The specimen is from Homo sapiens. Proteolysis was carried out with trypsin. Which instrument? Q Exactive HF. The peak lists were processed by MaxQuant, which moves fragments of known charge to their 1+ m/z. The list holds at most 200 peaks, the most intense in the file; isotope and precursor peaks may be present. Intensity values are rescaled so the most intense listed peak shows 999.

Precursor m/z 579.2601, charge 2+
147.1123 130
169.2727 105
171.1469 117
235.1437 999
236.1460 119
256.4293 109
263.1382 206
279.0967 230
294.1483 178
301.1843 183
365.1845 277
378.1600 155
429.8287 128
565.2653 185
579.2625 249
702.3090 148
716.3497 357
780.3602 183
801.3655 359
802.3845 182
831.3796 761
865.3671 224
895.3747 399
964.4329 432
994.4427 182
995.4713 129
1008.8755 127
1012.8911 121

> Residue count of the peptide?
The peptide is 10 residues long.

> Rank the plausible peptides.
VYDSQAEAM(ox)K (confident)

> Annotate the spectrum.
a2 (235.1437), y8-CH4SO (831.3796), y8 (895.3747), y3 (365.1845), precursor++ (579.2625), internal YD (279.0967), b2 (263.1382), y5 (565.2653), y3-CH4SO (301.1843), y7 (780.3602), y9-CH4SO (994.4427), y2 (294.1483), b3 (378.1600), y1 (147.1123), a2 isotope (236.1460)

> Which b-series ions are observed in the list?
b2 and b3.

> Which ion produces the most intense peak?
Assignment for m/z 235.1437: a2, i.e. the first 2 residues (VY), charge 1+, minus CO.